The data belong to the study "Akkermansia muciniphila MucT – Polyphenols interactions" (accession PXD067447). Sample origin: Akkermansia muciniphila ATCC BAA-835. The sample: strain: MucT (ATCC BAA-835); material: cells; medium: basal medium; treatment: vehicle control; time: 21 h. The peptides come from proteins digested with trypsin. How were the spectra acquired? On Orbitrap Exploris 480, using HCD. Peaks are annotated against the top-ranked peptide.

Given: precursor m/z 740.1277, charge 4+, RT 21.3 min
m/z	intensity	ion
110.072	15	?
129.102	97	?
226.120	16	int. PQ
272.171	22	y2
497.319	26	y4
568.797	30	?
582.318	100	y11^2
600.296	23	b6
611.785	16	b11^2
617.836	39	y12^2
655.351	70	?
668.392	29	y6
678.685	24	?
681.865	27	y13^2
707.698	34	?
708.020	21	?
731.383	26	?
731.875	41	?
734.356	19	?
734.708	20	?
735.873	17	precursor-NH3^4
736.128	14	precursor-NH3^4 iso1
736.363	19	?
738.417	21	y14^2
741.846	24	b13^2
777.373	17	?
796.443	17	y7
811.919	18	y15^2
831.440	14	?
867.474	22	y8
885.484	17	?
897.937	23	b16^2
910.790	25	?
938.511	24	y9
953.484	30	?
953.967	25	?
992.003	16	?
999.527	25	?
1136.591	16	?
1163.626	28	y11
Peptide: DGKEAVSKDYEIM[Oxidation]LQAPQAAQGNPKPR [secure, 99%]
Chemical formula: C126H205N37O43S; Calculated mass: 2956.4713 Da; Precursor mass error: +3.5 ppm; Bonds covered: 13 of 26; Source protein: Beta-hexosaminidase Amuc_2136 (Amuc_2136, B2UPR7); Protein positions: 86-112; Organism: Akkermansia muciniphila; Precursor neutral mass: 2956.482 Da; Order not fixed by the main ion series: D1-V6, S7-E11, P17-Q18, G22-N23, P24-K25, P26-R27